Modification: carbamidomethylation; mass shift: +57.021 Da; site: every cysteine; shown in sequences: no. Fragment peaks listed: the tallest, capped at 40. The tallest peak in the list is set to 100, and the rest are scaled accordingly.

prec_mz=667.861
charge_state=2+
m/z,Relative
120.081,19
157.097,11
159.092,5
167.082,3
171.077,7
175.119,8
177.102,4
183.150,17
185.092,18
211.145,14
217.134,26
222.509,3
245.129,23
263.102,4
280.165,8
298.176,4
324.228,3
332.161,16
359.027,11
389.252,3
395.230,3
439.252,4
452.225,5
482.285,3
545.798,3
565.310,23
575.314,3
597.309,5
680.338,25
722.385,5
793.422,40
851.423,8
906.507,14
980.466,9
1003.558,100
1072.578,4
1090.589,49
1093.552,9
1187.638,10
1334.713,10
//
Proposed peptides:
- FPSPLLDINYR (confidence 99%)
Molecular formula: C63H95N15O17
Calculated monoisotopic mass: 1333.7030 Da
Bond coverage: 9 of 10
Precursor neutral mass: 1333.707 Da
Order not fixed by the main ion series: N9-Y10
What each peak is:
- 120.081: immonium F
- 157.097: internal PS-CO
- 167.082: internal PS-H2O
- 175.119: y1
- 183.150: internal PL-CO
- 185.092: internal PS
- 211.145: internal PL
- 217.134: a2
- 245.129: b2
- 280.165: internal SPL-H2O
- 298.176: internal SPL
- 324.228: internal PLL
- 332.161: b3
- 395.230: internal PSPL
- 439.252: internal PLLD
- 452.225: y3
- 545.798: y9^2
- 565.310: y4
- 680.338: y5
- 793.422: y6
- 906.507: y7
- 1003.558: y8
- 1072.578: y9-H2O
- 1090.589: y9
- 1187.638: y10
- 1334.713: p

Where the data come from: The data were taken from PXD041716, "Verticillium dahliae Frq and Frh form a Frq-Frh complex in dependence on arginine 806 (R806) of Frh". The sample was sourced from Verticillium dahliae JR2. Experimental condition: strain: JR2; material: mycelium; medium: simulated xylem medium; time: 2 days; extract: GFP pull-down eluate. The enzyme used for digestion was trypsin. The instrument used was Q Exactive HF. These are deconvoluted peaks, so an ion of higher charge, the precursor included, can appear at its 1+ m/z.